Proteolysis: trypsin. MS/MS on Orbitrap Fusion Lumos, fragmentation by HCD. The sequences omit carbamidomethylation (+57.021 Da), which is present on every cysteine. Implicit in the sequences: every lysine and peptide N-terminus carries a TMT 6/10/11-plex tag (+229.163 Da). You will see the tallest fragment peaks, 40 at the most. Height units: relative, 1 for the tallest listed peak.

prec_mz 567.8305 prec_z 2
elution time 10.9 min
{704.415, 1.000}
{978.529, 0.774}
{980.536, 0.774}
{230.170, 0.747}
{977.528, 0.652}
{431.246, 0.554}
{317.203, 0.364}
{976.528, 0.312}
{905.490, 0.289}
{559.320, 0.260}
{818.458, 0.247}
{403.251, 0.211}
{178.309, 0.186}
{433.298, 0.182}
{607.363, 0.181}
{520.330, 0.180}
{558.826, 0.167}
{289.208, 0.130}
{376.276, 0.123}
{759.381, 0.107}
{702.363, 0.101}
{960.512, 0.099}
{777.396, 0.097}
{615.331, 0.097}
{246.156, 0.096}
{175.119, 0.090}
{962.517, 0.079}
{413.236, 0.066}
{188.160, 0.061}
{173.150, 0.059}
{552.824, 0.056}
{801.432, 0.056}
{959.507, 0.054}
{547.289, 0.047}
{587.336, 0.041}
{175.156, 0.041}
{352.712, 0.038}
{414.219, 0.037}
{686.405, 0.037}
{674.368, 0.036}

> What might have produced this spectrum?
1) SNPSSGK	99%

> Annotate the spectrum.
  230.170 cleaved tag
  289.208 a1
  317.203 b1
  352.712 y5^2
  376.276 y1
  403.251 a2
  413.236 b2-H2O
  414.219 b2-NH3
  431.246 b2
  433.298 y2
  520.330 y3
  558.826 parent-H2O^2
  559.320 parent-NH3^2
  587.336 a4
  607.363 y4
  615.331 b4
  674.368 a5
  686.405 y5-H2O
  702.363 b5
  704.415 y5
  759.381 b6
  801.432 y6-NH3
  818.458 y6

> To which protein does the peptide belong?
Large ribosomal subunit protein bL34c (RPL34, Q9LP37), residues 149 to 155; it is shared, with other genes numbering 2.